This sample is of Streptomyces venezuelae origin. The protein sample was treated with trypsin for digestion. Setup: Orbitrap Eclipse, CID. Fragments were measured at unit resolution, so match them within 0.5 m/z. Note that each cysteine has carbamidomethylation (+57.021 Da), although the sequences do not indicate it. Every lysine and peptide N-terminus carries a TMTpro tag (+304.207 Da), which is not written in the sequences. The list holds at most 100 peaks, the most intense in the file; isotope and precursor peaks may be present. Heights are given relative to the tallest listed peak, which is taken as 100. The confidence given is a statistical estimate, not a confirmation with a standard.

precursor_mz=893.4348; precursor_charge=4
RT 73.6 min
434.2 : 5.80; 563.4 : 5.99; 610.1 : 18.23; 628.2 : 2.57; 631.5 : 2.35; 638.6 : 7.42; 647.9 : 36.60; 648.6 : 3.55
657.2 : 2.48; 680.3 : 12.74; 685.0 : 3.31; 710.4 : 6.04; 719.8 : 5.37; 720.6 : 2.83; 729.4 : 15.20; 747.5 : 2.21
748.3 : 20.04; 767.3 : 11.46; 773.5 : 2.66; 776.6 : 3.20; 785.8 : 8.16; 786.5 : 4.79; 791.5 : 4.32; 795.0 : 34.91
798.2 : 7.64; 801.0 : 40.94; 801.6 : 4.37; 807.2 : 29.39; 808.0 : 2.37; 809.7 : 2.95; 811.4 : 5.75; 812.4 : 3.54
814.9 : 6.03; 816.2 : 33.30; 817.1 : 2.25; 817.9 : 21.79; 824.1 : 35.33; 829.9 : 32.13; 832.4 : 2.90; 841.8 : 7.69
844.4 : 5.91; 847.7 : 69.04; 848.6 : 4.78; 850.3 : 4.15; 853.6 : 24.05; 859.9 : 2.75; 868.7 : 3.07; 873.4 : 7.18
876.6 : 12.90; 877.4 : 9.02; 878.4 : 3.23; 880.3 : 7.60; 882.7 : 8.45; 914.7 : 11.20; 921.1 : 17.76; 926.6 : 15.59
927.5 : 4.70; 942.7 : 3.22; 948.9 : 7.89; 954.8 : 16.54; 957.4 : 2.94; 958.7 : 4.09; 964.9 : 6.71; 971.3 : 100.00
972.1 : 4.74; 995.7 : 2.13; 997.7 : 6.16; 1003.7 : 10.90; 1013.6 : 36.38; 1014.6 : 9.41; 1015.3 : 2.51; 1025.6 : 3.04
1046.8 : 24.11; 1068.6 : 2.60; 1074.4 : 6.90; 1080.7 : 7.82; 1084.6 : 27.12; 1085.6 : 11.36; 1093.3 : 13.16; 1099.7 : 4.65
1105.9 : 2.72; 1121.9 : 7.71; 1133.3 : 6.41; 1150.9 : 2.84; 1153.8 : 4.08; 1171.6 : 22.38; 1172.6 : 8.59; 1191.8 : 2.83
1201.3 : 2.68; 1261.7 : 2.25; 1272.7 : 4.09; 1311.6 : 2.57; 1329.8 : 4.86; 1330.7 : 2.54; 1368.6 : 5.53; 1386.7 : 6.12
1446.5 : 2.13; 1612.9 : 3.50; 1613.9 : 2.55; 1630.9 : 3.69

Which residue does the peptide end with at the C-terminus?
Arginine, R.

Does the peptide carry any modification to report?
Yes, as follows: oxidation on M13.

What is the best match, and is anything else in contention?
* YVIPGGVDAHTHM[+15.9949]ELPFGGTSASDTFETGTR - very strong, 98%

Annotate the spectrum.
563.4 → y5
647.9 → b15^3
680.3 → b16^3
710.4 → y6
729.4 → b17^3
748.3 → b18^3
767.3 → b19^3 or y15^2
776.6 → b12^2
801.0 → b20^3
807.2 → y16-H2O^2
811.4 → y7
812.4 → y7+i
816.2 → y16^2
829.9 → b21^3
853.6 → b22^3
882.7 → b23^3
914.7 → b14^2
921.1 → b24^3
926.6 → y8
927.5 → y8+i
954.8 → b25^3
971.3 → b15^2
1003.7 → b26^3
1013.6 → y9
1014.6 → y9+i
1046.8 → b27^3
1084.6 → y10
1085.6 → y10+i
1093.3 → b17^2
1171.6 → y11
1172.6 → y11+i
1272.7 → y12
1329.8 → y13
1330.7 → y13+i
1386.7 → y14
1630.9 → y16

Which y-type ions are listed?
y5, y6, y7, y8, y9, y10, y11, y12, y13, y14 and y16.